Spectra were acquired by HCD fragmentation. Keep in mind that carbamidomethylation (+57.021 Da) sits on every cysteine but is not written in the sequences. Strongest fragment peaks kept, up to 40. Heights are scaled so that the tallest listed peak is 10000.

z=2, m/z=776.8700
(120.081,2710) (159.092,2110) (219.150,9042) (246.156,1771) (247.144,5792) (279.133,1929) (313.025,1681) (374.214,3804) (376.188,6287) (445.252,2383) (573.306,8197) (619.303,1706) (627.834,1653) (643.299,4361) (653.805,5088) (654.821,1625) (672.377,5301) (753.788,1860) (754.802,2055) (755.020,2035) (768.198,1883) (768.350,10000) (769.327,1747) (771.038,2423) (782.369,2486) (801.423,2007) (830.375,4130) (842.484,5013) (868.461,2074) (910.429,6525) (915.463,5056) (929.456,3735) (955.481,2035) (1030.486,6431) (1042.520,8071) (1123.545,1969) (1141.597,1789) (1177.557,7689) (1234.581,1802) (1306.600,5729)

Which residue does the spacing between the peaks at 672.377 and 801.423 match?
Gap 129.046: glutamate (E), residue mass 129.043.

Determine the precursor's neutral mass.
Subtract 1.00728 from the m/z and multiply the result by 2: 1551.725 Da.

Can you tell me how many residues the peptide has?
Peptide length = 14 residues.

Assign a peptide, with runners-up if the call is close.
  FVEFDNEVQAGAAR [0.99]

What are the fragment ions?
768.350 [parent-NH3++] | 219.150 [a2] | 573.306 [y6] | 1177.557 [y11] | 1030.486 [y10] | 376.188 [b3] | 247.144 [b2] | 1306.600 [y12] | 672.377 [y7] | 653.805 [y12++] | 915.463 [y9] | 374.214 [y4] | 120.081 [imm(F)] | 445.252 [y5] | 801.423 [y8] | 246.156 [y2]

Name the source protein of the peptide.
U1 small nuclear ribonucleoprotein A (SNRPA, P09012), residues 248 to 261.

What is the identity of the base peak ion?
At m/z 768.350: parent-NH3++, corresponding to the whole peptide after loss of ammonia.